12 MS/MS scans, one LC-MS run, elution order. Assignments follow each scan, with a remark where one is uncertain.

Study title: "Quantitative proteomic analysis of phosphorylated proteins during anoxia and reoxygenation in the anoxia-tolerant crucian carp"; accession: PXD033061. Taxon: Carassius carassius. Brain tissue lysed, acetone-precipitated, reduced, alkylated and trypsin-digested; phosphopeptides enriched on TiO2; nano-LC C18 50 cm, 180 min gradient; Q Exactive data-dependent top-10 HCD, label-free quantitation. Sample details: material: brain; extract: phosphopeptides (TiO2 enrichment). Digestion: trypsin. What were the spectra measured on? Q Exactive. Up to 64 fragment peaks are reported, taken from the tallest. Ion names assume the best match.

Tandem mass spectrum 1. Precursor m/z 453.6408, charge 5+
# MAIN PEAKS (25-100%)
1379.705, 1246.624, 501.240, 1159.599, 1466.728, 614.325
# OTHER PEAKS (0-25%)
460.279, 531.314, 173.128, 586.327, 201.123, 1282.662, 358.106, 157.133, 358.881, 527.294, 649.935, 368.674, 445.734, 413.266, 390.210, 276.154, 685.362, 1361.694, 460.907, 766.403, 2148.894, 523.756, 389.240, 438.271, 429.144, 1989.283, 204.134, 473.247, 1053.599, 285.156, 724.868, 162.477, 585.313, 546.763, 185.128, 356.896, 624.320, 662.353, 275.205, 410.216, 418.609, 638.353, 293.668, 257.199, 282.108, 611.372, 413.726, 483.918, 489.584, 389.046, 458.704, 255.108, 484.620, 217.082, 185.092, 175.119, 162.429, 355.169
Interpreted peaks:
255.108 b2-NH3
257.199 y2-H2O
275.205 y2
355.169 b3-H2O
438.271 y3
473.247 a4
489.584 y12³⁺
501.240 b4
527.294 y8²⁺
586.327 a5
614.325 b5
685.362 b6
724.868 y12-H2O²⁺
1282.662 y10
1361.694 y11-H2O
1379.705 y11
1466.728 y12
Sequence: DRTQLAISPN(deam)NHEVHIYKK
Probability correct: 0.60
Competing matches: DRTQLAISPNN(deam)HEVHIYKK - 0.30; DRTQIAISPN(deam)NHEVHIYKK - 0.05
Neutral mass: 2263.168 Da

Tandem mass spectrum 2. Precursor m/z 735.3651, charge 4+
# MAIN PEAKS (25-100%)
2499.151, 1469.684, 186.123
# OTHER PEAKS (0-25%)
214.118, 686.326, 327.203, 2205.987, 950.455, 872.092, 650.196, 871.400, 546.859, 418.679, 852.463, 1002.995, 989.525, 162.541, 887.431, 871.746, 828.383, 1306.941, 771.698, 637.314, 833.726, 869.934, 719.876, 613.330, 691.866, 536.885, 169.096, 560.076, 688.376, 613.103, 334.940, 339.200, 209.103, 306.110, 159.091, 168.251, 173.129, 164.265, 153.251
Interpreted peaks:
159.091 imm(W)
186.123 a2
209.103 int. HA
214.118 b2
327.203 b3
613.330 y11²⁺
771.698 y21³⁺
833.726 y22³⁺
852.463 y8
950.455 y17-NH3²⁺
989.525 y9
2499.151 y22
Sequence: NVIIWGN(deam)HSSTQYPDVHHAIVNNHGK
Probability correct: 0.55
Competing matches: NVIIWGNHSSTQ(deam)YPDVHHAIVNNHGK - 0.25; NVIIWGNHSSTQYPDVHHAIVNNHGK selected as M+1 - 0.05
Neutral mass: 2937.431 Da

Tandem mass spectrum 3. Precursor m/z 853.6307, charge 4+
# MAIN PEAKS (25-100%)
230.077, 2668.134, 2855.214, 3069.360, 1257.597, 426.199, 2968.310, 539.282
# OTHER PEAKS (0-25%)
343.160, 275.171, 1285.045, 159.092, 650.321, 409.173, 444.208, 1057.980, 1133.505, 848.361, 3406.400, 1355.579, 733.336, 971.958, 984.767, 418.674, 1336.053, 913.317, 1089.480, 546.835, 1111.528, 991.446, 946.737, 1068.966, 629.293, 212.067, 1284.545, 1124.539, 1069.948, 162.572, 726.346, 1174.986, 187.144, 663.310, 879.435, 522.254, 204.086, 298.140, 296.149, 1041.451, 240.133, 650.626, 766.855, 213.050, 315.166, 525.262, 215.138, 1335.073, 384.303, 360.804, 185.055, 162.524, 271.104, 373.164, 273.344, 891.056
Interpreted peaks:
159.092 imm(W)
187.144 int. LT-CO
212.067 b2-H2O
213.050 b2-NH3
215.138 int. LT
230.077 b2
275.171 y2
315.166 a3
343.160 b3
426.199 b4-H2O
444.208 b4
539.282 b5-H2O
629.293 y11²⁺
726.346 b6-NH3
733.336 y6
848.361 y7
971.958 y17²⁺
1057.980 y19²⁺
1068.966 b19-H2O²⁺
1257.597 y11
1284.545 y23²⁺
1285.045 y23²⁺ iso1
1335.073 y24²⁺
2855.214 y25
2968.310 y26
3069.360 y27
Sequence: DNLTLWTSDTQGDGEEQNKPALQDAEEEKQ, carrying a sodium ion in place of a proton (+21.982 Da) at an undetermined site
Probability correct: 0.40
Neutral mass: 3410.494 Da

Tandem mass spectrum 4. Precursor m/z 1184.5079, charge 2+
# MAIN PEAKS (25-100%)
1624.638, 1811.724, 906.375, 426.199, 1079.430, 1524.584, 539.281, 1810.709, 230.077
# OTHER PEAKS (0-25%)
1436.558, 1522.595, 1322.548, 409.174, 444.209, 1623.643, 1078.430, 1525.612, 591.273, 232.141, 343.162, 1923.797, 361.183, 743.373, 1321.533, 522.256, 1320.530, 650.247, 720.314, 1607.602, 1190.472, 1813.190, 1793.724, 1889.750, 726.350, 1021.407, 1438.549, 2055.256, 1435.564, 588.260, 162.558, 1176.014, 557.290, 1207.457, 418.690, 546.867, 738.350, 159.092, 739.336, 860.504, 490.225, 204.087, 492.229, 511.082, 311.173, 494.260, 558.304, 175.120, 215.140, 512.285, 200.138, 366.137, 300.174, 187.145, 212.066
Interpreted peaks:
159.092 imm(W)
175.120 y1
187.145 int. LT-CO
212.066 b2-H2O
215.140 int. LT
230.077 b2
232.141 y2
300.174 int. LW
343.162 b3
361.183 y3
426.199 b4-H2O
444.209 b4
490.225 y4
539.281 b5-H2O
557.290 b5
591.273 y5
720.314 y6
726.350 b6-NH3
743.373 b6
906.375 y8
1021.407 y9
1078.430 y10
1079.430 y10 iso1
1320.530 y12
1321.533 y12 iso1
1435.564 y13
1436.558 y13 iso1
1522.595 y14
1623.643 y15
1624.638 y15 iso1
Sequence: DNLTLWTSDNQGDGEETEEGR selected as M+2
Probability correct: 0.90
Competing matches: DNLTLWTSDNQ(deam)GDGEETEEGR selected as M+1 - 0.05
The 1 Da shift has two readings: isotope or deamidation.
PTMs: none | Chemical formula: C95H144N28O43 | Calculated mass: 2364.9942 Da | Neutral mass: 2367.001 Da (M+2 peak) | Order taken from the database: D1-N2, N10-Q11, G14-E15

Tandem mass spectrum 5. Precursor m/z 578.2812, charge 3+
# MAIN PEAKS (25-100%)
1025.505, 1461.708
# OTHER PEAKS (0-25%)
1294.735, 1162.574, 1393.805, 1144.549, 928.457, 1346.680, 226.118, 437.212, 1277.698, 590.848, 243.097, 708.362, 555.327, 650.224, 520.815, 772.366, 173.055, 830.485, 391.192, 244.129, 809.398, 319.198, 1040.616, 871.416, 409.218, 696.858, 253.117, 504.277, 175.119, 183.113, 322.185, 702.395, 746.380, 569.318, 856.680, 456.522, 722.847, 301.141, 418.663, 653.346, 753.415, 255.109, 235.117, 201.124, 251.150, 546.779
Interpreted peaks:
173.055 b2
175.119 y1
183.113 int. LS-H2O
201.124 int. LS
235.117 int. HP
244.129 a3
251.150 int. IH
322.185 int. AIH
391.192 y3
437.212 int. DAIH
504.277 y4
708.362 y6
722.847 y13-NH3²⁺
809.398 y15²⁺
871.416 y7
928.457 y8
1025.505 y9
1144.549 y10-H2O
1162.574 y10
1346.680 y12
1461.708 y13
Sequence: N(deam)GVDAIHPGYGFLSER
Probability correct: 0.90
PTMs: deamidation on N1 | Chemical formula: C77H113N21O25 | Calculated mass: 1731.8216 Da | Mass error: +0.1 ppm | Neutral mass: 1731.822 Da | Order taken from the database: A5-I6, G11-F12, S14-E15

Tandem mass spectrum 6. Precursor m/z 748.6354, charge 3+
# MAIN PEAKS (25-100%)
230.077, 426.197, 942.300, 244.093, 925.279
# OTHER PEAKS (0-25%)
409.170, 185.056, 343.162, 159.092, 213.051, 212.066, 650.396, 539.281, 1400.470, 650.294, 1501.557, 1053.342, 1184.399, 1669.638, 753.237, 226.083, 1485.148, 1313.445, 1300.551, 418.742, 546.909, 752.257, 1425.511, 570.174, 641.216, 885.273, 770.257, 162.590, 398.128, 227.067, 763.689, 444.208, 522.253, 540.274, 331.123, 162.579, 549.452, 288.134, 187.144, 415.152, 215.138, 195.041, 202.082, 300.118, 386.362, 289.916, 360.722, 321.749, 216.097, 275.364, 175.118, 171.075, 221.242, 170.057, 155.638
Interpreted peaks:
159.092 imm(W)
187.144 int. LT-CO
202.082 a2
212.066 b2-H2O
213.051 b2-NH3
215.138 int. LT
216.097 int. EN-CO
226.083 int. EN-H2O
230.077 b2
244.093 int. EN
288.134 int. WT
331.123 int. SEN
343.162 b3
398.128 y3
426.197 b4-H2O
444.208 b4
539.281 b5-H2O
540.274 b5-NH3
570.174 y5
641.216 y6
752.257 y7-H2O
753.237 y7-NH3
770.257 y7
885.273 y8
925.279 y9-NH3
942.300 y9
1053.342 y10-NH3
1184.399 y11
1313.445 y12
1400.470 y13
Sequence: DNLTLWTSENQGDEAGDNEN and a sodium ion in place of a proton (+21.982 Da), position not fixed by the fragments
Probability correct: 0.90
Neutral mass: 2242.884 Da

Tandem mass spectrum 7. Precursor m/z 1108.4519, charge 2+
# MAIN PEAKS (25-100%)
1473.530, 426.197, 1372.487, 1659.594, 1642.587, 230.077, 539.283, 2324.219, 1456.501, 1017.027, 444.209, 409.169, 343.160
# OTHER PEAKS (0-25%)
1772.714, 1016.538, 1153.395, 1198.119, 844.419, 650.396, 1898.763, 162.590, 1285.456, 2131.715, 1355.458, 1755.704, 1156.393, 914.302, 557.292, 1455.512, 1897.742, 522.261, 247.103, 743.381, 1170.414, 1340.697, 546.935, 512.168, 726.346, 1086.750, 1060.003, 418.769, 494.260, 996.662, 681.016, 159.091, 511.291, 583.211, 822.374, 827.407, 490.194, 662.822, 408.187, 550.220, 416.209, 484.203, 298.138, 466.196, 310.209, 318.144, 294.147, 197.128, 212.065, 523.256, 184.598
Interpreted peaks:
159.091 imm(W)
212.065 b2-H2O
230.077 b2
247.103 y2
318.144 y3
343.160 b3
426.197 b4-H2O
444.209 b4
490.194 int. WTSD
512.168 y5
539.283 b5-H2O
557.292 b5
583.211 y6
726.346 b6-NH3
743.381 b6
827.407 b7-NH3
844.419 b7
914.302 y9
1153.395 y11-NH3
1170.414 y11
1285.456 y12
1355.458 y13-NH3
1372.487 y13
1455.512 y14-H2O
1456.501 y14-NH3
1473.530 y14
1642.587 y15-NH3
1659.594 y15
1772.714 y16
1898.763 b17
Sequence: DNLTLWTSDQQDSEAGDANN + a sodium ion in place of a proton (+21.982 Da) (site open)
Probability correct: 0.90
Neutral mass: 2214.889 Da

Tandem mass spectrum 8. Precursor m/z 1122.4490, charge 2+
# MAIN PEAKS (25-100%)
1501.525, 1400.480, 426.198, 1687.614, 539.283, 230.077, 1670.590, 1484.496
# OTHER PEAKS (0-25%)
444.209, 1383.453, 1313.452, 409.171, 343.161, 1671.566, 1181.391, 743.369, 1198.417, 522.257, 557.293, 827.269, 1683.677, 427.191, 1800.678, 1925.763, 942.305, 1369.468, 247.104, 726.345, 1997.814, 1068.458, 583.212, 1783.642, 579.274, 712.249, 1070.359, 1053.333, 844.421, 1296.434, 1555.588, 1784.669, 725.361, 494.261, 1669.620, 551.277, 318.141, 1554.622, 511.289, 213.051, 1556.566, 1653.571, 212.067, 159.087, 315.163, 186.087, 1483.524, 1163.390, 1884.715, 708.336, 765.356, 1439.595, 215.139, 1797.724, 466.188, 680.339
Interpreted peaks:
186.087 int. AN
212.067 b2-H2O
213.051 b2-NH3
215.139 int. LT
230.077 b2
247.104 y2
315.163 a3
318.141 y3
343.161 b3
426.198 b4-H2O
444.209 b4
539.283 b5-H2O
557.293 b5
712.249 y7
725.361 b6-H2O
726.345 b6-NH3
743.369 b6
827.269 y8
844.421 b7
942.305 y9
1053.333 y10-NH3
1070.359 y10
1181.391 y11-NH3
1198.417 y11
1296.434 y12-NH3
1313.452 y12
1383.453 y13-NH3
1400.480 y13
1483.524 y14-H2O
1484.496 y14-NH3
1501.525 y14
1670.590 y15-NH3
1683.677 b14
1687.614 y15
1797.724 b16
1800.678 y16
1884.715 y17-NH3
1997.814 b18
Sequence: DNLTLWTSDQQDDEGGEANN with a sodium ion in place of a proton (+21.982 Da) (unlocalised)
Probability correct: 0.90
Neutral mass: 2242.883 Da

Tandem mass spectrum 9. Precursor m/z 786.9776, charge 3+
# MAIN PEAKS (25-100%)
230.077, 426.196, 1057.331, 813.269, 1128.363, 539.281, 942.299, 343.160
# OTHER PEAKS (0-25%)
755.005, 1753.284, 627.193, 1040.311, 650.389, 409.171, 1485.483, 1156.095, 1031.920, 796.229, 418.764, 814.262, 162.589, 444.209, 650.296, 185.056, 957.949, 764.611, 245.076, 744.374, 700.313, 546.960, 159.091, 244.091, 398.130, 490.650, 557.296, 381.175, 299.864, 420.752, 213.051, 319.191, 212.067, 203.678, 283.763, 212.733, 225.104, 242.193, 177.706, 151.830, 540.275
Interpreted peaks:
159.091 imm(W)
212.067 b2-H2O
213.051 b2-NH3
230.077 b2
244.091 int. GEG
245.076 int. DE
343.160 b3
398.130 y4
426.196 b4-H2O
444.209 b4
539.281 b5-H2O
540.275 b5-NH3
557.296 b5
627.193 y7
796.229 y9-NH3
813.269 y9
942.299 y10
1040.311 y11-NH3
1057.331 y11
1128.363 y12
Sequence: DNLTLWTSDNAADEGEGGDGGEN and a sodium ion in place of a proton (+21.982 Da), position not fixed by the fragments
Probability correct: 0.40
Neutral mass: 2357.911 Da

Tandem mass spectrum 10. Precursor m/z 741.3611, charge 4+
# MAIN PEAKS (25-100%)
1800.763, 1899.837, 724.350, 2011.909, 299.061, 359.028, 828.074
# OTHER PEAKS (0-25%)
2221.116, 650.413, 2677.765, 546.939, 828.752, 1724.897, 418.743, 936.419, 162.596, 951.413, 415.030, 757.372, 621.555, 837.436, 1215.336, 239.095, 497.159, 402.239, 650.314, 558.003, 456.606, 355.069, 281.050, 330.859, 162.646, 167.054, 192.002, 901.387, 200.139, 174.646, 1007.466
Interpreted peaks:
724.350 y6
837.436 y7
936.419 b9-NH3
1800.763 b16
1899.837 b17
Sequence: N(deam)GPDSDRLPTSHTC(cam)FNVLLLPEYSTK
Probability correct: 0.45
Competing matches: NGPDSDRLPTSHTC(cam)FN(deam)VLLLPEYSTK - 0.15
Same sequence; the site is what is uncertain.
Neutral mass: 2961.415 Da

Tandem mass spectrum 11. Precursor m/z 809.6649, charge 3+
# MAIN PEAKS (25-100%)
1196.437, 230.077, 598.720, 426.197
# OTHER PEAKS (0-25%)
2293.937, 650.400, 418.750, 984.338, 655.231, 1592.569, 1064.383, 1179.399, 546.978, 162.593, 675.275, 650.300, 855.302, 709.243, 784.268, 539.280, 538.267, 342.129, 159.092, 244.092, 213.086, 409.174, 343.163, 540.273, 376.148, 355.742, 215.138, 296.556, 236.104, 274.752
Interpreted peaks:
159.092 imm(W)
213.086 int. PD
215.138 int. LT
230.077 b2
244.092 y2-H2O
342.129 int. PDE
343.163 b3
376.148 y4
426.197 b4-H2O
539.280 b5-H2O
540.273 b5-NH3
655.231 y7
784.268 y8
855.302 y9
984.338 y10
1179.399 y12-NH3
1196.437 y12
2293.937 y22-H2O
Sequence: DNLTLWTSDNAPDEAEAGEGGEN, carrying a sodium ion in place of a proton (+21.982 Da) at an undetermined site
Probability correct: 0.40
Neutral mass: 2425.973 Da

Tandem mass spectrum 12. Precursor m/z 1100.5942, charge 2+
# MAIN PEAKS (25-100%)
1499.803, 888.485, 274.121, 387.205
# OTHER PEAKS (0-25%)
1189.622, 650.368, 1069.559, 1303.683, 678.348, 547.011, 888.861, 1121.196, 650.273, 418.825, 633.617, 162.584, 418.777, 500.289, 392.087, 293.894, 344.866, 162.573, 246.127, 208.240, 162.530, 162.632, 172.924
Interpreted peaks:
246.127 a2
274.121 b2
387.205 b3
500.289 b4
678.348 y6
888.485 y8
1303.683 y12
1499.803 y14
Sequence: IC(cam)IISNPVNSTIPITAEVMK
Probability correct: 0.90
PTMs: carbamidomethylation on C2 | Chemical formula: C96H166N24O30S2 | Calculated mass: 2199.1643 Da | Mass error: +4.3 ppm | Neutral mass: 2199.174 Da | Cleavage: one end was not made by the enzyme | Order taken from the database: I1-C2, S5-N6, P7-V8, N9-I12, P13-I14, T15-K20